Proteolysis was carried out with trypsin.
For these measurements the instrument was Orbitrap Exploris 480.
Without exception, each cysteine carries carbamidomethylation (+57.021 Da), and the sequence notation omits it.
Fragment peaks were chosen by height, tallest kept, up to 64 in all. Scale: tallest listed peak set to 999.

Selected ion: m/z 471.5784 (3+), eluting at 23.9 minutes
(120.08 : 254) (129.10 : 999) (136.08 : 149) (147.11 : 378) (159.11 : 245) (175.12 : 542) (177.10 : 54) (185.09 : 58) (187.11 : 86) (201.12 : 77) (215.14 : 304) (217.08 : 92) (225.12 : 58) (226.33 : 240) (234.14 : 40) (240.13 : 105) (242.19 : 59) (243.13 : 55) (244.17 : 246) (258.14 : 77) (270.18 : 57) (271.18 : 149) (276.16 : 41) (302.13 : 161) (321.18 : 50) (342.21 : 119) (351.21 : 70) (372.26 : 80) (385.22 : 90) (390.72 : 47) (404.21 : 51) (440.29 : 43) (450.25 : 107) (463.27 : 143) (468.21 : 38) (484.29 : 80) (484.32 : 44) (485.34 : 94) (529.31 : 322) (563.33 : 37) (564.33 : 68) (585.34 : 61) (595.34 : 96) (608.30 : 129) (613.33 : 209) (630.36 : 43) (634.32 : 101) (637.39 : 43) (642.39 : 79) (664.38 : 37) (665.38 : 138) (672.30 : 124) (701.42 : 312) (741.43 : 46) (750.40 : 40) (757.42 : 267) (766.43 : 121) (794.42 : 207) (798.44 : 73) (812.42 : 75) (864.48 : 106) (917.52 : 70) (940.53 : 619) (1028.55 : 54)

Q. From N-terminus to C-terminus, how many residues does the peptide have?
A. 12 residues.

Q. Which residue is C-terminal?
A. K, lysine.

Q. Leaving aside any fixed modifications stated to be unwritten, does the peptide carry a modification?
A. Yep: oxidation on M9.

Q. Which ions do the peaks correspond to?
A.
m/z 147.11: y1
m/z 234.14: y2
m/z 321.18: y3
m/z 468.21: y4
m/z 672.30: y6
m/z 385.22: b3
m/z 484.29: b4
m/z 613.33: b5
m/z 741.43: b6
m/z 798.44: b7
m/z 129.10: y1-H2O
m/z 404.21: y4-CH4SO
m/z 608.30: y6-CH4SO
m/z 390.72: b7-H2O^2
m/z 1028.55: b9-CH4SO
m/z 585.34: a5
m/z 450.25: precursor-CH4SO^3
m/z 120.08: imm. F

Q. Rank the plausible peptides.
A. LRDVEKGFM[Oxidation]SSK
Probability: 0.99
Also possible: none

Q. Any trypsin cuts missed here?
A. 2, C-terminal to R2 and K6.

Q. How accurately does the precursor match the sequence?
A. By calculation the m/z is 471.5783, which means an error of +0.3 ppm.

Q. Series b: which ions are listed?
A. b3, b4, b5, b6 and b7.

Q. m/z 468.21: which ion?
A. The peak at m/z 468.21 is y4: the last 4 residues (MSSK), charge 1+.